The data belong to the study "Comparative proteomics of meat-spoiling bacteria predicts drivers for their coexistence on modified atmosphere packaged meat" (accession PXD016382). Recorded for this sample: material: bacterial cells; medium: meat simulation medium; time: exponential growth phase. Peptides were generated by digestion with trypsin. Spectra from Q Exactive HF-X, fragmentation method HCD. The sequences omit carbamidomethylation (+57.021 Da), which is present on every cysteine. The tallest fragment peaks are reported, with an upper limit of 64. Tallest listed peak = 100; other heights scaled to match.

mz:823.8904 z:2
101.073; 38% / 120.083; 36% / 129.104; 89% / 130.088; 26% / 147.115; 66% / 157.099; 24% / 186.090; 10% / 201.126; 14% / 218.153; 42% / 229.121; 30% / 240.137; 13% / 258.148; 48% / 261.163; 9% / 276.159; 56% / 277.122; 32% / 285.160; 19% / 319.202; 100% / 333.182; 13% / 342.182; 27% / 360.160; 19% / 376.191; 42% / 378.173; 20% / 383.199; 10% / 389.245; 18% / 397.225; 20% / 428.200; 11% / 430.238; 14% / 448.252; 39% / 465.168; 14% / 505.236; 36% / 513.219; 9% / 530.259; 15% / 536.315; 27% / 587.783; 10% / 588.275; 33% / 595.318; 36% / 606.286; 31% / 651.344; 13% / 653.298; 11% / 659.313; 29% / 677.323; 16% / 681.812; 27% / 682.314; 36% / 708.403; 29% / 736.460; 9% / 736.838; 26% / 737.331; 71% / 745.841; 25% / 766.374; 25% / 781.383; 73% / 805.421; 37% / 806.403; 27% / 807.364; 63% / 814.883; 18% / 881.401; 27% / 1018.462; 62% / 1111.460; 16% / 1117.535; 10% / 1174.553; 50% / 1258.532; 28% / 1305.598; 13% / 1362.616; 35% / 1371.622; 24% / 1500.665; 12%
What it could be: {"GVQGMGVHDDDFIEK": "confident"}
Mass error: +15.6 ppm; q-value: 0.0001; Species: Carnobacterium maltaromaticum
Fragment assignments: 129.104 -> a2 | 737.331 -> y13-NH3++ | 147.115 -> y1 | 1018.462 -> y8 | 276.159 -> y2 | 1174.553 -> y10 | 258.148 -> y2-H2O | 376.191 -> DFI internal | 101.073 -> imm Q | 682.314 -> y12++ isotope | 120.083 -> imm F | 505.236 -> DFIE internal | 1362.616 -> y12 | 1258.532 -> b12 | 342.182 -> b4 | 681.812 -> y12++ | 881.401 -> b9 | 536.315 -> y4 | 130.088 -> y1-NH3 | 736.838 -> y13-H2O++ | 766.374 -> b8 | 745.841 -> y13++ | 157.099 -> b2 | 1371.622 -> b13 | 285.160 -> b3 | 814.883 -> precursor-H2O++ | 389.245 -> y3 | 1111.460 -> b11 | 1305.598 -> y11 | 651.344 -> y5 | 1500.665 -> b14 | 653.298 -> y11++ | 1117.535 -> y9 | 587.783 -> y10++ | 186.090 -> QG internal | 513.219 -> b6-NH3 | 261.163 -> FI internal